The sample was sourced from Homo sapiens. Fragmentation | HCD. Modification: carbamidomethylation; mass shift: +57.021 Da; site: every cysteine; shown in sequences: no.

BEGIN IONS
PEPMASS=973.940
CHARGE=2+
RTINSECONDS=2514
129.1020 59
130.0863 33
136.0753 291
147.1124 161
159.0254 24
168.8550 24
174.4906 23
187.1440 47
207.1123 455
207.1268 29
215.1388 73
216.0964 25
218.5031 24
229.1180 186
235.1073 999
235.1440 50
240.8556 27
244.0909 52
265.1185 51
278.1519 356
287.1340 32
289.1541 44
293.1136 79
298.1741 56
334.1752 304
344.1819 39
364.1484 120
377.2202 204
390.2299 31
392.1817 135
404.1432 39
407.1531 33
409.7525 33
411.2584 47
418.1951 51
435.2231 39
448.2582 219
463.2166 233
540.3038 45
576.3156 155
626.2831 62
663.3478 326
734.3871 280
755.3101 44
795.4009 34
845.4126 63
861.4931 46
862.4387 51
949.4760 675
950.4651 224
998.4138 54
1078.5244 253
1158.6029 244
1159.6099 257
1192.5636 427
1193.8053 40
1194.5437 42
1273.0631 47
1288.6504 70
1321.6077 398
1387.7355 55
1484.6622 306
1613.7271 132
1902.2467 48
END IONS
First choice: AYVEYENESQASQAVMK (confident)
PTMs: none
Elemental formula: C83H127N21O31S
Calculated monoisotopic mass: 1945.8728 Da
Bonds covered: 15 of 16
Residues whose order the peaks leave open: A1-Y2
Matched peaks: 235.1073 is b_2; 949.4760 is y_9; 207.1123 is a_2; 1192.5636 is y_11; 1321.6077 is y_12; 278.1519 is y_2; 663.3478 is y_6; 1484.6622 is y_13; 334.1752 is b_3; 136.0753 is imm Y; 734.3871 is y_7; 1078.5244 is y_10; 463.2166 is b_4; 448.2582 is y_4; 377.2202 is y_3; 229.1180 is internal VE; 147.1124 is y_1; 576.3156 is y_5; 392.1817 is internal YVE; 1613.7271 is y_14; 293.1136 is internal EY; 845.4126 is y_8-NH3; 626.2831 is b_5; 129.1020 is y_1-H2O; 998.4138 is b_8; 244.0909 is internal EN; 265.1185 is internal EY-CO; 862.4387 is y_8; 755.3101 is b_6; 435.2231 is a_4; 130.0863 is y_1-NH3; 407.1531 is internal YEN; 287.1340 is internal SQA; 216.0964 is internal SQ